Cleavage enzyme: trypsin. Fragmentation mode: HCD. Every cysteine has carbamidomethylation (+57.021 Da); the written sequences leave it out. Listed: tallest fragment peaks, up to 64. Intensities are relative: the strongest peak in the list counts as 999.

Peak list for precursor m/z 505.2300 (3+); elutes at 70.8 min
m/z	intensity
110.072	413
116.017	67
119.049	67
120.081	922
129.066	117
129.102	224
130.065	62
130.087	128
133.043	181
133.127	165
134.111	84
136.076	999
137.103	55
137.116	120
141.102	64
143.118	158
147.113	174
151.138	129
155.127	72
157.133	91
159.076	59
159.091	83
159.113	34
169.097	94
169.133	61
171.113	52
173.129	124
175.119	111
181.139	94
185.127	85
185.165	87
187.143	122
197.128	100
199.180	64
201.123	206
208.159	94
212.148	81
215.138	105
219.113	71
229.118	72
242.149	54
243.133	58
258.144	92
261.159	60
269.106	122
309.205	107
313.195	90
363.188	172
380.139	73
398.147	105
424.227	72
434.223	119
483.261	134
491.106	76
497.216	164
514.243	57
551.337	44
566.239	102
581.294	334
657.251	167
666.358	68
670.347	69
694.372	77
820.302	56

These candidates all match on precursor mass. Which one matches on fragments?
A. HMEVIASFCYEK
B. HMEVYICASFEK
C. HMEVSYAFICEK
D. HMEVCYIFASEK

D

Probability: 99%
Peak labels:
110.072 immonium H
120.081 immonium F
129.102 y1-H2O
130.087 y1-NH3
133.043 immonium C(cam)
136.076 immonium Y
147.113 y1
159.076 internal AS
201.123 internal EV-CO
219.113 internal FA
229.118 internal EV
258.144 y2-H2O
261.159 internal IF
269.106 b2
363.188 y3
380.139 b3-H2O
398.147 b3
434.223 y4
497.216 b4
581.294 y5
657.251 b5
694.372 y6
820.302 b6